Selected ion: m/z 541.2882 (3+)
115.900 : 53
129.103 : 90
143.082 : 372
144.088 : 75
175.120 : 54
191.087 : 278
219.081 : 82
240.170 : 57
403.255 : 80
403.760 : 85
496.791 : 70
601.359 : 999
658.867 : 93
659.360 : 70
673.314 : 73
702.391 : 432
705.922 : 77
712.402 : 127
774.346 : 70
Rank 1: SMSDPIADFLTRIR - 0.90
Molecular formula: C70H116N20O22S | Backbone bonds with an ion: 5 of 13 | From protein: Small ribosomal subunit protein uS8 (rpsH, A0A8S0Y202) | Position in protein: 2-15 | Protein's organism: Acididesulfobacillus acetoxydans | Neutral mass: 1620.843 Da | Order not fixed by the main ion series: S1-M2, P5-D8, F9-I13
Peak labels: y1 +R 175.120; y6^2 403.255; y10^2 601.359; y11^2 +D 658.867; y12^2 +S 702.391; b2 +SM 219.081; a2 191.087

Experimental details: Material from Acididesulfobacillus acetoxydans was analysed. Digestion of the proteins employed trypsin. Which instrument and fragmentation? Orbitrap Exploris 480 and HCD.